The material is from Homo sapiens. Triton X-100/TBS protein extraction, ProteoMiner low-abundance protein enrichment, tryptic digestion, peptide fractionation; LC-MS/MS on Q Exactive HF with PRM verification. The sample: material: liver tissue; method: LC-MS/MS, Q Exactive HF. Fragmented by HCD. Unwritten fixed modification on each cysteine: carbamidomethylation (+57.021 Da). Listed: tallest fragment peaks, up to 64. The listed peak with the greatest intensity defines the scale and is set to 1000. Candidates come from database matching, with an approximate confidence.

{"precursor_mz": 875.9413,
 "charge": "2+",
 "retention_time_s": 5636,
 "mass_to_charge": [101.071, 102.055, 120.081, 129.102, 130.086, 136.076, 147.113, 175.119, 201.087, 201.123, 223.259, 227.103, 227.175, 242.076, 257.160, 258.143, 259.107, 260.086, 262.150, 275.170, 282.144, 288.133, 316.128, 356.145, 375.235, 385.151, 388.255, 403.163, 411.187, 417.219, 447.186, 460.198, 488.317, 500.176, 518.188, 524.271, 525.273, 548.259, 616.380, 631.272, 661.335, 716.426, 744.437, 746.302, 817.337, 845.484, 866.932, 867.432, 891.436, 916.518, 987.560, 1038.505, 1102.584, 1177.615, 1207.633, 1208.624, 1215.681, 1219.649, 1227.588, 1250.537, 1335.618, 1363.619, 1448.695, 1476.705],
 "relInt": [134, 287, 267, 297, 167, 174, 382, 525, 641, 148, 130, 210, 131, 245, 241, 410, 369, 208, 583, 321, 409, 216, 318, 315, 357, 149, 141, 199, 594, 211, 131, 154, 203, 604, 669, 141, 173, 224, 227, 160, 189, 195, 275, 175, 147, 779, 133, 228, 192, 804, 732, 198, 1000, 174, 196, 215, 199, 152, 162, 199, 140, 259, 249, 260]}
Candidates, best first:
* QFGSDLDAATQQLLSR isolated at M+1	85%
Mods: none; Monoisotopic mass: 1748.8693 Da; Matched intensity: 49%; Species: Homo sapiens; Order taken from the database: Q1-D5
Peak identities:
101.071 a1
120.081 imm F
175.119 y1
201.123 int(LS)
227.175 int(LL)
242.076 int(GSD-H2O)
259.107 b2-NH3
260.086 int(GSD)
262.150 y2
316.128 b3-NH3
375.235 y3
403.163 b4-NH3
488.317 y4
518.188 b5-NH3
616.380 y5
631.272 b6-NH3
744.437 y6
746.302 b7-NH3
817.337 b8-NH3
845.484 y7
866.932 parent-NH3 2+
867.432 parent-NH3 2+ isotope
916.518 y8
987.560 y9
1102.584 y10
1215.681 y11